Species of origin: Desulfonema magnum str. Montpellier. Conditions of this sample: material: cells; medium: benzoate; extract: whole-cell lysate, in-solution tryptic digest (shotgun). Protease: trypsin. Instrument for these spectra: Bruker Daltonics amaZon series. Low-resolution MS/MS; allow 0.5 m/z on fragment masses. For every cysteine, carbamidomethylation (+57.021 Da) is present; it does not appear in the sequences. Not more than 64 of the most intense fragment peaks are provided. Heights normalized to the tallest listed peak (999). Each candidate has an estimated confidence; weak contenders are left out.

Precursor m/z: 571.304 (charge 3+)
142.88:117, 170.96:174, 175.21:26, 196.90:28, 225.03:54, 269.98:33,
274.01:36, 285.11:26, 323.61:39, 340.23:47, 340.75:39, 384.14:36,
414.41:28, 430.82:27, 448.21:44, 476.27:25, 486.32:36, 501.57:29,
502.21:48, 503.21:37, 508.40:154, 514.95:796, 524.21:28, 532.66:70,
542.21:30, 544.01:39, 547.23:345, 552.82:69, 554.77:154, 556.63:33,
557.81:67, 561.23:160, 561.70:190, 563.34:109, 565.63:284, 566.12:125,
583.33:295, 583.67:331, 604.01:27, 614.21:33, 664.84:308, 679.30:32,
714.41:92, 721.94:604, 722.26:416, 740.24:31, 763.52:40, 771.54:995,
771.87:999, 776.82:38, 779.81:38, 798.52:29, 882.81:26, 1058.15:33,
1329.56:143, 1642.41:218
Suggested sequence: AVVNYGCGLVNPGHVR
ID confidence: almost certain, 99%
Modifications: only the fixed ones | Explained intensity: 50% | Bond coverage: 7 of 15 | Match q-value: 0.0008 | Protein match: 2-dehydropantoate 2-reductase (dnm_025910, A0A975BJS9) | Location: 134-149 | Neutral mass: 1710.890 Da | Order not fixed by the main ion series: A1-V2, C7-V10, N11-V15
Matched peaks: 175.21 (y1), 679.30 (y6), 340.23 (y6++), 554.77 (y10++), 583.67 (y11++), 664.84 (y12++), 721.94 (y13++), 771.87 (y14++), 514.95 (y14+++), 170.96 (b2), 269.98 (b3), 384.14 (b4), 547.23 (b5), 508.40 (b10-H2O++), 142.88 (a2)